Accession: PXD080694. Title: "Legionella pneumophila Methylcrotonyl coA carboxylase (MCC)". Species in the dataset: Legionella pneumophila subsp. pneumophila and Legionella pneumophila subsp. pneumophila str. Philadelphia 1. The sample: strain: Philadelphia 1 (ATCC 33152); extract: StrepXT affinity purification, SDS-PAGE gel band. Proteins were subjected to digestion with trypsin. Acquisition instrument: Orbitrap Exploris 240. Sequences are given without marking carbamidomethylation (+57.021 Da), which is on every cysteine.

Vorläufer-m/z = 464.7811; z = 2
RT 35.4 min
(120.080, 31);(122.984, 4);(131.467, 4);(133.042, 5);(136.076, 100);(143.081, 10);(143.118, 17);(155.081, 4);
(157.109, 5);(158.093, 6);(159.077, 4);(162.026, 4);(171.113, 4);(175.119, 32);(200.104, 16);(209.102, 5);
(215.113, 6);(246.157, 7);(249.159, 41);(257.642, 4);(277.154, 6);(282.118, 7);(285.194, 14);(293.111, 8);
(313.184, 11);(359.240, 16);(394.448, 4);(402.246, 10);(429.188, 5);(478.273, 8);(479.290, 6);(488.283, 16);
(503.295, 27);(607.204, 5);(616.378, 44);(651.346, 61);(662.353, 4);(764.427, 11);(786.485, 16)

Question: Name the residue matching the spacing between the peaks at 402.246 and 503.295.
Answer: Difference 101.049, in line with threonine (T) (residue mass 101.048).

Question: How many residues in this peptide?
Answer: 10 residues.

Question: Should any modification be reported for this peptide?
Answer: Modifications to report: none.

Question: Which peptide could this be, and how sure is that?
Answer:
  AAGIITGIGR	0.99

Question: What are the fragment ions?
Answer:
b2: 143.081
y1-H2O: 157.109
y1-NH3: 158.093
y1: 175.119
b3: 200.104
y2-NH3: 215.113
a4: 285.194
b4: 313.184
y4: 402.246
y5: 503.295
y6: 616.378
y8: 786.485

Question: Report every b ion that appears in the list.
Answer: b2, b3 and b4.

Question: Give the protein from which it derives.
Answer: Propionyl CoA carboxylase beta subunit (lpg1827, Q5ZUH1, Legionella pneumophila), residues 88 to 97.